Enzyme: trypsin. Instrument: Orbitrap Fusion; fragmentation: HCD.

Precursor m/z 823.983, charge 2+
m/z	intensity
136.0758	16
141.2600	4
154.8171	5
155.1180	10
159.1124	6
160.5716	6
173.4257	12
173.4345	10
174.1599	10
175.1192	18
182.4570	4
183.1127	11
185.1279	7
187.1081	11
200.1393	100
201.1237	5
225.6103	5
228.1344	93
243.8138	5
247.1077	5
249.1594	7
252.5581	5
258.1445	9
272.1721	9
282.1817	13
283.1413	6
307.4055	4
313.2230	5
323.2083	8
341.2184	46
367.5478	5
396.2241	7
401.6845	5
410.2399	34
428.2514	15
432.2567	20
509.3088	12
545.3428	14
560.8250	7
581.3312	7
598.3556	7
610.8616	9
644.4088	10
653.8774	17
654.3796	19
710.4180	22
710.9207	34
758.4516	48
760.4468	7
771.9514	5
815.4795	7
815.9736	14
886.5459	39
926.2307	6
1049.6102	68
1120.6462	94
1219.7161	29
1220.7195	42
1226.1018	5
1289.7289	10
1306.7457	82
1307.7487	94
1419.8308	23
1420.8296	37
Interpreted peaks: 175.1192 (y1), 432.2567 (y4), 545.3428 (y5), 644.4088 (y6), 758.4516 (y7), 886.5459 (y8), 1049.6102 (y9), 1120.6462 (y10), 560.8250 (y10++), 1219.7161 (y11), 1306.7457 (y12), 653.8774 (y12++), 1419.8308 (y13), 710.4180 (y13++), 228.1344 (b2), 341.2184 (b3), 428.2514 (b4), 598.3556 (b6), 1289.7289 (y12-NH3), 323.2083 (b3-H2O), 410.2399 (b4-H2O), 509.3088 (b5-H2O), 581.3312 (b6-NH3), 200.1393 (a2), 313.2230 (a3), 159.1124 (internal SV-CO), 183.1127 (internal LS-H2O), 187.1081 (internal SV), 201.1237 (internal LS), 258.1445 (internal SVA), 136.0758 (Y immonium), 654.3796 (y12++ isotope), 710.9207 (y13++ isotope), 1220.7195 (y11 isotope), 1307.7487 (y12 isotope), 1420.8296 (y13 isotope)
Ranked matches:
1) NLLSVAYKNVIGSLR: 99%
Modifications: none
Elemental formula: C74H127N21O21
Bond coverage: 11 of 14
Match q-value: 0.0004
Precursor neutral mass: 1645.951 Da